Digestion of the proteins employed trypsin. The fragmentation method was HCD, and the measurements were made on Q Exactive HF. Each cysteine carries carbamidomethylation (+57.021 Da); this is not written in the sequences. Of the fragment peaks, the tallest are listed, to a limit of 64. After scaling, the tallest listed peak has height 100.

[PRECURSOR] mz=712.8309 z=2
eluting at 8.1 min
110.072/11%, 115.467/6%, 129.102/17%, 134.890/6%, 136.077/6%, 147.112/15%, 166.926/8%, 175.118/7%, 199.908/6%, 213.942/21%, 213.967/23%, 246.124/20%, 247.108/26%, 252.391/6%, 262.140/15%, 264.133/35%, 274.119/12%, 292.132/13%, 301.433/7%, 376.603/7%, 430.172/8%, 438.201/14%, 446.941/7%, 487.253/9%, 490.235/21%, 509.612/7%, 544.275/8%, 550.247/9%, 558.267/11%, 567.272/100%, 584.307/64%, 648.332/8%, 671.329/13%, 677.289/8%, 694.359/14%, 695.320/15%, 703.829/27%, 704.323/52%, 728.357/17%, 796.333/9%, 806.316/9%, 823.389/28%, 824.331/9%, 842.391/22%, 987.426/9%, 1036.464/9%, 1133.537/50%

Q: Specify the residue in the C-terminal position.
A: K, lysine.

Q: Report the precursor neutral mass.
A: M = (m/z − 1.00728) × 2 = 1423.647 Da.

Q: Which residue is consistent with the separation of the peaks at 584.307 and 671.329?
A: The gap amounts to 87.022; the matching residue is serine (S) at residue mass 87.032.

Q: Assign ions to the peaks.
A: 110.07 (immonium H), 129.10 (y1-18), 136.08 (immonium Y), 147.11 (y1), 262.14 (y2), 264.13 (a2), 274.12 (b2-18), 292.13 (b2), 438.20 (int(PPQD)), 487.25 (y4), 490.24 (y9^2), 558.27 (y11-18^2), 567.27 (y11^2), 584.31 (y5), 671.33 (y6), 703.83 (parent-18^2), 704.32 (parent-17^2), 728.36 (y7), 824.33 (b8-17), 842.39 (y8), 1036.46 (y10), 1133.54 (y11)

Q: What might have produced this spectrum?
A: QYPGHNGSPPQDK (0.99)